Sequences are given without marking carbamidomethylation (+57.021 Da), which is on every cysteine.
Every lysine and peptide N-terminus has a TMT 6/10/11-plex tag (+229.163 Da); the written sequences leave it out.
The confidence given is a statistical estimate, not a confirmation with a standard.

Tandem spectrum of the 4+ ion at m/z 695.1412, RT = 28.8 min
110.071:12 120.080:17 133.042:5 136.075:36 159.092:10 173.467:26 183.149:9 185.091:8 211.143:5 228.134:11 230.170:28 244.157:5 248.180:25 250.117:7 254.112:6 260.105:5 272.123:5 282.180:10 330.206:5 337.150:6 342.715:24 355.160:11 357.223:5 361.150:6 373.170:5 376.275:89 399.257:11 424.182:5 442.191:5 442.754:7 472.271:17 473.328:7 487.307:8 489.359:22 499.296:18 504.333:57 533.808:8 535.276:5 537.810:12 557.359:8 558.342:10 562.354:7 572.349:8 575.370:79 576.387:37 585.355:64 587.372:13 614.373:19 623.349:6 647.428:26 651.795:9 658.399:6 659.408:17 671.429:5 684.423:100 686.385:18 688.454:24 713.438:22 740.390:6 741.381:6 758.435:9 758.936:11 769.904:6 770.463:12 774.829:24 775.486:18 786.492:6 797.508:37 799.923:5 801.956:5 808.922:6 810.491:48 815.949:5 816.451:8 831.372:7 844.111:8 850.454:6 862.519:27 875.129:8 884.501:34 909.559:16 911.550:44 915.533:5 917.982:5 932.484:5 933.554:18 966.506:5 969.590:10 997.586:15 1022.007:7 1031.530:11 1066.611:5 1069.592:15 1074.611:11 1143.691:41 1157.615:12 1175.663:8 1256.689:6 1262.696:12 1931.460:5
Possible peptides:
1. GANIVLNYTSPSSTPLASSLAQK: confident
Modified residues: only the fixed ones
Theoretical neutral mass: 2776.5377 Da
Precursor mass error: -0.7 ppm
Explained intensity: 52%
Bonds covered: 16 of 22
Protein: Ketoreductase domain-containing protein (CTHT_0063500, G0SEE9)
Organism: Chaetomium thermophilum
Stretches of unproven order: G1-N3, P11-T14, P15-L16
Peak annotations: 684.42 is b5, 376.28 is y1, 575.37 is y3, 585.36 is b4, 504.33 is y2, 911.55 is b7, 1143.69 is y9, 797.51 is b6, 136.08 is Y immonium, 230.17 is whole tag, 862.52 is y6, 688.45 is y4, 775.49 is y5, 933.55 is y7, 472.27 is b3, 1262.70 is b10, 228.13 is internal-NI, 1074.61 is b8, 758.94 is y13++ iso1, 558.34 is y3-NH3, 282.18 is internal-PLA, 183.15 is internal-PL-CO, 758.44 is y13++, 487.31 is y2-NH3, 185.09 is internal-SP, 557.36 is y3-H2O, 572.35 is y9++, 1175.66 is b9, 254.11 is internal-SPS-H2O, 211.14 is internal-PL, 373.17 is internal-TSPS, 671.43 is y4-NH3, 244.16 is y2-NH3++, 272.12 is internal-SPS

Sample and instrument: Organism(s): Thermochaetoides thermophila. The sample: strain: CGMCC 3.17990; material: mycelium; medium: CCM medium; time: 3 days growth; temperature: 30, 50 and 55 °C mixed in one TMT set; fraction: 9. Enzymatic digestion was performed using trypsin. Fragmentation was carried out by HCD, with Q Exactive Plus as the instrument.